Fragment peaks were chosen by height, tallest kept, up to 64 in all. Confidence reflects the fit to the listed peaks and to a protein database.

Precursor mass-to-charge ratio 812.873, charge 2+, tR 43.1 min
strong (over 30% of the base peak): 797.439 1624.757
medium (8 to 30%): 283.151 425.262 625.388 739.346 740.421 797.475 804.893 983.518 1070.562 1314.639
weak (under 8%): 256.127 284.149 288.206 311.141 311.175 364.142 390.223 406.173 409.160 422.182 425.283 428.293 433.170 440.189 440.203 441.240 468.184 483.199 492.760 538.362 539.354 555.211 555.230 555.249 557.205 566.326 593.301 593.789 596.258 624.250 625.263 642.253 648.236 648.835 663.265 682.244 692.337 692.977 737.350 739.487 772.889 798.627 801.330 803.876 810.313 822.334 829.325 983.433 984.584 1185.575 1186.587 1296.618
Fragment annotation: 288.21: y2 +LR, 425.26: y3 +H, 625.39: y5 +SL, 740.42: y6 +D, 797.44: y7 +G, 983.52: y8 +W, 1070.56: y9 +S, 1185.58: y10 +D, 593.30: y10++, 1314.64: y11 +E, 739.35: y12++ +Y, 311.14: b2 +FY, 440.19: b3 +E, 555.21: b4 +D, 642.25: b5 +S, 390.22: y7-H2O++, 1296.62: y11-H2O, 422.18: b3-H2O, 810.31: b6-H2O, 283.15: a2, 803.88: prec-H2O++, 1624.76: prec, 1186.59: y10 isotope
Likeliest peptide: FYEDSWGDSLHLR (prob. 0.99)
Mods: none; Formula: C74H101N19O23; Calculated monoisotopic mass: 1623.7318 Da; Bonds covered: 10 of 12; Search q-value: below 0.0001; Measured neutral mass: 1623.731 Da

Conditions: Organism(s): Arabidopsis thaliana. Recorded for this sample: material: seedlings; time: 10 days; extract: anti-GFP immunoprecipitation. Enzyme: trypsin. The fragmentation method was CID, and the measurements were made on timsTOF Pro.